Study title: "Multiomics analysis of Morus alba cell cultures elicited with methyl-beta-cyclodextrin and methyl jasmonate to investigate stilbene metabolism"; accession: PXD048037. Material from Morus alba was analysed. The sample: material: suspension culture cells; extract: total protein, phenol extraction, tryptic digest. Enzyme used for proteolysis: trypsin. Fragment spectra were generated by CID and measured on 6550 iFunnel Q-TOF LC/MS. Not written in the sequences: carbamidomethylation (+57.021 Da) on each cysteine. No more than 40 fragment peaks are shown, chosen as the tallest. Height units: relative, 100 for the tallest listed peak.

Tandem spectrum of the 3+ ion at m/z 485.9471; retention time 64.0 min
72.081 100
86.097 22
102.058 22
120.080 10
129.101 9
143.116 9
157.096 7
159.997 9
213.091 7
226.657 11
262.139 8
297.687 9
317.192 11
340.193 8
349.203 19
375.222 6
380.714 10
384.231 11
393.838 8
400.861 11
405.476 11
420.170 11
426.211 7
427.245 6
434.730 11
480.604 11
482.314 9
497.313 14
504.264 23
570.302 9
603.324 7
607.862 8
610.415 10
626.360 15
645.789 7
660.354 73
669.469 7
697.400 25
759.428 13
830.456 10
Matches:
1. RLNLEAVGVELDK	firm
Mods: none | Chemical formula: C63H110N18O21 | Monoisotopic mass: 1454.8093 Da | Precursor mass error: +7.0 ppm | Intensity explained: 64% | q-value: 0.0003 | Observed mass: 1454.819 Da | Order not fixed by the main ion series: R1-N3, D12-K13
Assignments: 262.139 = y2, 375.222 = y3, 504.264 = y4, 603.324 = y5, 660.354 = y6, 759.428 = y7, 830.456 = y8, 384.231 = b3, 497.313 = b4, 626.360 = b5, 697.400 = b6, 349.203 = b6++, 427.245 = b8++, 129.101 = y1-H2O, 340.193 = b6-H2O++, 157.096 = VG internal, 72.081 = immonium V, 86.097 = immonium L/I